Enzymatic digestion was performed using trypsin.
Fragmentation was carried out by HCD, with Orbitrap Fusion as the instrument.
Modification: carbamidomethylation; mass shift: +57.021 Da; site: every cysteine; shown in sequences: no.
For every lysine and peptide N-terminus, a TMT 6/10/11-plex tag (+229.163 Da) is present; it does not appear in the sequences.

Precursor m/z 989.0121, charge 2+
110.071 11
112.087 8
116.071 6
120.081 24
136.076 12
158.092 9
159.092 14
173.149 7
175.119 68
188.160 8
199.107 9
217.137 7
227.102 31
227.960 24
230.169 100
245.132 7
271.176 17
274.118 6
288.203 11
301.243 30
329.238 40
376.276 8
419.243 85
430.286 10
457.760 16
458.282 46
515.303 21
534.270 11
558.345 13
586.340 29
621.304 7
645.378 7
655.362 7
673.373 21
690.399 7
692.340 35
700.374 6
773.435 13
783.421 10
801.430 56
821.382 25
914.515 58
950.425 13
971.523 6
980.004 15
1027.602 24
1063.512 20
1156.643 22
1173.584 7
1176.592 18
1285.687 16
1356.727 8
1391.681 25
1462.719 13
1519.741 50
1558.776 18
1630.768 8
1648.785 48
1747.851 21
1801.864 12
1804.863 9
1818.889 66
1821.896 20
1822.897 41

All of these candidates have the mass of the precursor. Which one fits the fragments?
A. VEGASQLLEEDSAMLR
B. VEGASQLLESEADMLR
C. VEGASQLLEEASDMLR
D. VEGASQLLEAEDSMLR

Select C (VEGASQLLEEASDMLR).

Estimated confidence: 0.99
Matched peaks: 175.119 = y1, 288.203 = y2, 419.243 = y3, 534.270 = y4, 621.304 = y5, 692.340 = y6, 821.382 = y7, 950.425 = y8, 1063.512 = y9, 1176.592 = y10, 1391.681 = y12, 1462.719 = y13, 1519.741 = y14, 1648.785 = y15, 329.238 = b1, 458.282 = b2, 515.303 = b3, 586.340 = b4, 673.373 = b5, 801.430 = b6, 914.515 = b7, 1027.602 = b8, 1156.643 = b9, 1285.687 = b10, 1356.727 = b11, 1558.776 = b13, 158.092 = y1-NH3, 271.176 = y2-NH3, 1630.768 = y15-H2O, 655.362 = b5-H2O, 783.421 = b6-H2O, 301.243 = a1, 430.286 = a2, 558.345 = a4, 645.378 = a5, 773.435 = a6, 980.004 = prec-H2O++, 217.137 = int ML-CO, 245.132 = int ML, 112.087 = immonium R-NH3, 230.169 = whole tag